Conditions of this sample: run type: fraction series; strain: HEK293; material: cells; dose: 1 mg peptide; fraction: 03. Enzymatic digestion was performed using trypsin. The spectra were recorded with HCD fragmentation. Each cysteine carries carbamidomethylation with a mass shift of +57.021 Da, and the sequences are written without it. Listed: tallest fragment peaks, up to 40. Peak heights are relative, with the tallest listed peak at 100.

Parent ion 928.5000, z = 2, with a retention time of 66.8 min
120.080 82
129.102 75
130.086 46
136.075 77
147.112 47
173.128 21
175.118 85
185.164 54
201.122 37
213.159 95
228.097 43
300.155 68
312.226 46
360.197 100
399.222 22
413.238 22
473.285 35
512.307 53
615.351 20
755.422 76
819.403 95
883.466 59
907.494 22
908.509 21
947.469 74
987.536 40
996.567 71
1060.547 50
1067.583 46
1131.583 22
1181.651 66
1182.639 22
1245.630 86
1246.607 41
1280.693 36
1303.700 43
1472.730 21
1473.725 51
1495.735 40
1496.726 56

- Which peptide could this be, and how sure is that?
  VLVAEVNALQGM(ox)AAIGQR
Chance of being right: 0.99

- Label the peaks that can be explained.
  175.118 y1, 360.197 y3, 473.285 y4, 615.351 y6, 819.403 y8, 947.469 y9, 1060.547 y10, 1131.583 y11, 1245.630 y12, 1473.725 y14, 213.159 b2, 312.226 b3, 512.307 b5, 883.466 y9-CH4SO, 1067.583 y11-CH4SO, 1280.693 y13-CH4SO, 185.164 a2, 300.155 int. VAE, 399.222 int. VAEV, 413.238 int. LVAE

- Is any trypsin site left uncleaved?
  No missed sites.

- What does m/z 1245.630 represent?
  That's y12 at m/z 1245.630, in other words the last 12 residues (NALQGMAAIGQR), charge 1+.

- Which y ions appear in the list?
  y1, y3, y4, y6, y8, y9, y10, y11, y12 and y14.